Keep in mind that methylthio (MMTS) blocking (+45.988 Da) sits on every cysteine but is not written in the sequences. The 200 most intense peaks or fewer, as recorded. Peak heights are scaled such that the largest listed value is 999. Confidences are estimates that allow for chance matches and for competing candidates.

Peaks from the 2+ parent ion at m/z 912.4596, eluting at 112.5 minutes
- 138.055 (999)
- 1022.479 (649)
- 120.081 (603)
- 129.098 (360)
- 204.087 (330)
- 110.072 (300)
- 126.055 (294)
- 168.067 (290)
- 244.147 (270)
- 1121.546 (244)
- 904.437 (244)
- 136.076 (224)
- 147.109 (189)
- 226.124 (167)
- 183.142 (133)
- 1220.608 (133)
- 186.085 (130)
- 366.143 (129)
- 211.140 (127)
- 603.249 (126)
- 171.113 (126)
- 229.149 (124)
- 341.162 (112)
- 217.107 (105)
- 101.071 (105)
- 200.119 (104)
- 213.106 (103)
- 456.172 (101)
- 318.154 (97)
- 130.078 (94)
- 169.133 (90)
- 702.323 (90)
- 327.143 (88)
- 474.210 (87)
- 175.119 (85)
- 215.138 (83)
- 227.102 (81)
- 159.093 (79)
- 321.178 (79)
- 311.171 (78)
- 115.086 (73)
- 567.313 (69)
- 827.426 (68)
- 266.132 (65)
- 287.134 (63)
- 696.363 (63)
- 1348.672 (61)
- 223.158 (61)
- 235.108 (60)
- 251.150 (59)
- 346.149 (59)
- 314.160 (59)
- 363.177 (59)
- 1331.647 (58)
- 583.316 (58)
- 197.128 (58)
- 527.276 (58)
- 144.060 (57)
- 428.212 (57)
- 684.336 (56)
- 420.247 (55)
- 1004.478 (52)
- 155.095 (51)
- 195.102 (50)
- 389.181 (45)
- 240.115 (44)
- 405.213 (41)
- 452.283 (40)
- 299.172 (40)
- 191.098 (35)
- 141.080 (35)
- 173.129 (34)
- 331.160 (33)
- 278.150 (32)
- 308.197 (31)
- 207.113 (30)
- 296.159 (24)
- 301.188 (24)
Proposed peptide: GLFSAQVVPNDEFVSSK
How sure: very high
Mods: none | Theoretical neutral mass: 1822.9101 Da | Cleavages seen: 10 of 16 | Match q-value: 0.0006
Peak assignments: 101.071 [imm Q] | 120.081 [imm F] | 171.113 [b2] | 287.134 [internal SAQ] | 299.172 [internal AQV] | 311.171 [internal VPN] | 321.178 [y3] | 405.213 [b4] | 420.247 [y4] | 456.172 [internal PNDE] | 567.313 [y5] | 696.363 [y6] | 1004.478 [y9-H2O] | 1022.479 [y9] | 1121.546 [y10] | 1220.608 [y11] | 1331.647 [y12-NH3] | 1348.672 [y12]

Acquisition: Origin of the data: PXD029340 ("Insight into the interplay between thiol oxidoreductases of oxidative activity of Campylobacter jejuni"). The sample comes from Campylobacter jejuni subsp. jejuni 81116. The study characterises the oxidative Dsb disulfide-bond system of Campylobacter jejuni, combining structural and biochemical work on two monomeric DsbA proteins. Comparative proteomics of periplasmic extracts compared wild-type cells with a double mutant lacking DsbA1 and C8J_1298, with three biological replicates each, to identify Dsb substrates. Periplasmic extracts (TSE osmotic shock), TCA precipitation, TCEP reduction, MMTS blocking, trypsin digestion, Oasis SPE; nanoAcquity UPLC BEH C18 (160 min ACN gradient) coupled to Q Exactive; pooled samples also measured in three m/z ranges. Conditions of this sample: strain: 81116; genome: CP000814; material: cells; extract: periplasmic proteins (osmotic shock, TCA precipitation); medium: BHI with 5% fetal bovine serum; time: 16-18 h; setting: microaerobic, 37 °C. Digestion of the proteins employed trypsin. Spectra from Q Exactive.